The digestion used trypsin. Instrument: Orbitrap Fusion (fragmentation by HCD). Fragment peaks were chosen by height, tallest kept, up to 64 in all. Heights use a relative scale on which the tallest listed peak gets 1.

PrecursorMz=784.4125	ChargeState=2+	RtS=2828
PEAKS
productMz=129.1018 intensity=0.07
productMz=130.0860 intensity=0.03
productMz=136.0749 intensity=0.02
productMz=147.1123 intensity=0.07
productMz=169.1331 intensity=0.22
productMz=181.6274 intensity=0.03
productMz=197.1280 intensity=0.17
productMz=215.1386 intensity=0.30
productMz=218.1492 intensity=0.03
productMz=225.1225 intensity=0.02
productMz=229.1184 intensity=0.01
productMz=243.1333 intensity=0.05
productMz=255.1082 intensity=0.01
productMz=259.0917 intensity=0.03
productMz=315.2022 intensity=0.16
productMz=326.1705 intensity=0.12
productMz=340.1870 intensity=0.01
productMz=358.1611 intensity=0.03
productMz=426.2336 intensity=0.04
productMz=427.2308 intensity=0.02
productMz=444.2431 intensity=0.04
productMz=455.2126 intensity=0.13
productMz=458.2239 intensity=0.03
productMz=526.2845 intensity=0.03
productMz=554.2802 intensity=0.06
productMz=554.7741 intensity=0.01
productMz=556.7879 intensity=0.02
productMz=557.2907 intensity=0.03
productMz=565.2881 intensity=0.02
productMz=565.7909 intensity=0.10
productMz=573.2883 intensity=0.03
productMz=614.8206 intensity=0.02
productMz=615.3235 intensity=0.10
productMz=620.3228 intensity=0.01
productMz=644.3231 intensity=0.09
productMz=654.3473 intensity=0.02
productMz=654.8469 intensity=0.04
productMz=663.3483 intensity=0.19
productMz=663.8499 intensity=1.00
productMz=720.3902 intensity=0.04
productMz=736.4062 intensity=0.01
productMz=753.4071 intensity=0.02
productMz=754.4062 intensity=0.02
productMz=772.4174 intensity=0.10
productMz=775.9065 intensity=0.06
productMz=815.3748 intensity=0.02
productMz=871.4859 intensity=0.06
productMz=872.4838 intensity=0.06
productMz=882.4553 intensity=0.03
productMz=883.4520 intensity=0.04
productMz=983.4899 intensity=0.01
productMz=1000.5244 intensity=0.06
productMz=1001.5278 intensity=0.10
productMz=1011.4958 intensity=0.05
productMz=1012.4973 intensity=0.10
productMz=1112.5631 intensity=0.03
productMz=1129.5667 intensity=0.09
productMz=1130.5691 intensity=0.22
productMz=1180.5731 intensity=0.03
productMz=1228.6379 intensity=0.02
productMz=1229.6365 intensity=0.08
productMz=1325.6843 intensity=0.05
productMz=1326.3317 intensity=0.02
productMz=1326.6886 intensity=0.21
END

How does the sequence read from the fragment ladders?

The 2+ precursor ion, m/z 784.4125, has neutral mass 1566.810 Da.

For the y series, read from the C-terminus and start from water plus a proton (19.018):
y1 147.1123: +128.0945 = K
y2 218.1492: +71.0369 = A
y3 315.2022: +97.0530 = P
y4 444.2431: +129.0409 = E
y5 573.2883: +129.0452 = E
y6 644.3231: +71.0348 = A
y7 772.4174: +128.0943 = K
y8 871.4859: +99.0685 = V
y9 1000.5244: +129.0385 = E
y10 1129.5667: +129.0423 = E
y11 1228.6379: +99.0712 = V
y12 1325.6843: +97.0464 = P
What remains between the final y ion and the whole peptide (MH+)? 242.13 = a gap that fits E + L/I, or K + N (order open)

The b series is read from the N-terminus and starts from a proton (1.007):
b2 243.1333: +242.1260 = a gap that fits E + L/I, or K + N (order open)
b3 340.1870: +97.0537 = P

The steps fix [242.1260 Da]PVEEVKAEEPAK, where a mass stands for residues that they leave open.

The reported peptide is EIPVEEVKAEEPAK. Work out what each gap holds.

EI accounts for the 242.1260 gap (calc. 242.127).
Peptide mass: 1566.814 Da (calculated).

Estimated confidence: 0.99
Peak identities: y1-H2O (129.1018); y1-NH3 (130.0860); y1 (147.1123); a2 (215.1386); y2 (218.1492); b2-H2O (225.1225); b2 (243.1333); y3 (315.2022); internal PVE (326.1705); b3 (340.1870); internal VEE (358.1611); y4-H2O (426.2336); y4 (444.2431); internal PVEE (455.2126); internal KAEE (458.2239); b10-NH3++ (554.2802); y10++ (565.2881); y5 (573.2883); y11++ (614.8206); y6 (644.3231); y12-H2O++ (654.3473); y12++ (663.3483); y7-H2O (754.4062); y7 (772.4174); y8 (871.4859); y8 iso1 (872.4838); y9 (1000.5244); y10 (1129.5667); y11 (1228.6379); y12 (1325.6843)